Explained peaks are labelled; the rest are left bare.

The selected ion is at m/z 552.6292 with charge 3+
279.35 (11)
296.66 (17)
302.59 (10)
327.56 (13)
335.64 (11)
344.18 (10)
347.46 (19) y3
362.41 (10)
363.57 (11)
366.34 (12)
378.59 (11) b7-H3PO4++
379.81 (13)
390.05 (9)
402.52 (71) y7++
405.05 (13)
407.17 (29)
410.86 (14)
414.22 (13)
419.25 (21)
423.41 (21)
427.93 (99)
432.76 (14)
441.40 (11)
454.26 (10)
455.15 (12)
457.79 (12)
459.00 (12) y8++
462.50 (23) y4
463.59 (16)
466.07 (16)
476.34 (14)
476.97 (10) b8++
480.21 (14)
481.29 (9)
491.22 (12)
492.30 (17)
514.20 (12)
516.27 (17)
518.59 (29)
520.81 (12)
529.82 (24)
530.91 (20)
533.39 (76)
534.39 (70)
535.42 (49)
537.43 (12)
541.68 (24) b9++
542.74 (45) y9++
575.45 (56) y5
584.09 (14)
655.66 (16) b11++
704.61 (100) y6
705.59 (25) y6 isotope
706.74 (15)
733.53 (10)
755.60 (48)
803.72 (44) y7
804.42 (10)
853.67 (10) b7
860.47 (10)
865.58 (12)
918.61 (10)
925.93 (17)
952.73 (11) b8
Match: FKSIPS[Phospho]IVELDSLK [0.75] / FKS[Phospho]IPSIVELDSLK [0.25]
Observed mass: 1654.866 Da

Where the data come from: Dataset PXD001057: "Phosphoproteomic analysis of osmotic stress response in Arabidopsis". This sample is of Arabidopsis thaliana origin. Instrument | LTQ Orbitrap. The fragment scans are low resolution (about ±0.5 m/z).